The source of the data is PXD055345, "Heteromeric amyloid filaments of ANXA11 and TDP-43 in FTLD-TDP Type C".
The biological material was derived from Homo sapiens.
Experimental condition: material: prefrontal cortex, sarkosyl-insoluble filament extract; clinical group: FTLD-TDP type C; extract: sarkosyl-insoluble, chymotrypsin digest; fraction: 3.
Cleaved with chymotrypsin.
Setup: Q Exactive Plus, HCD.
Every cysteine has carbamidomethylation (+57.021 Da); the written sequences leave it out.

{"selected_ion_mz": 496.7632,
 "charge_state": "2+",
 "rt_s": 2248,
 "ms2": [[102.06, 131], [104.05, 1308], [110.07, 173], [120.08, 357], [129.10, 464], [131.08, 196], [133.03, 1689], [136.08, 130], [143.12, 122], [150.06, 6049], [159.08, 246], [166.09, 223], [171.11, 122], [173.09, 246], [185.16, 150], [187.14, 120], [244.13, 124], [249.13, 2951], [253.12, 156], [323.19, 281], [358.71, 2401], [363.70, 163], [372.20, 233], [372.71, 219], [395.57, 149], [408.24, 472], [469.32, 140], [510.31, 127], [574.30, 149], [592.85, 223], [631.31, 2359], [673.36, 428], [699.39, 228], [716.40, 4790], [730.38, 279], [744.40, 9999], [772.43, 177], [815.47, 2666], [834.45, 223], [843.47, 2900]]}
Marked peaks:
| m/z | ion |
|---|---|
| 104.05 | immonium M |
| 131.08 | a2 |
| 143.12 | internal GI-CO |
| 150.06 | y1 |
| 159.08 | b2 |
| 171.11 | internal GI |
| 249.13 | y2 |
| 363.70 | b8-H2O++ |
| 372.20 | b4 |
| 372.71 | b8++ |
| 574.30 | b6 |
| 631.31 | b7 |
| 716.40 | a8 |
| 744.40 | b8 |
| 815.47 | a9 |
| 834.45 | y8 |
| 843.47 | b9 |
ID: ASGRTTGIVM [0.99]
Modifications: none
Calculated monoisotopic mass: 991.5121 Da
Precursor mass error: -0.2 ppm
Intensity explained: 80%
Cleavages seen: 6 of 9
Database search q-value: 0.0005
Termini: one end was not made by the enzyme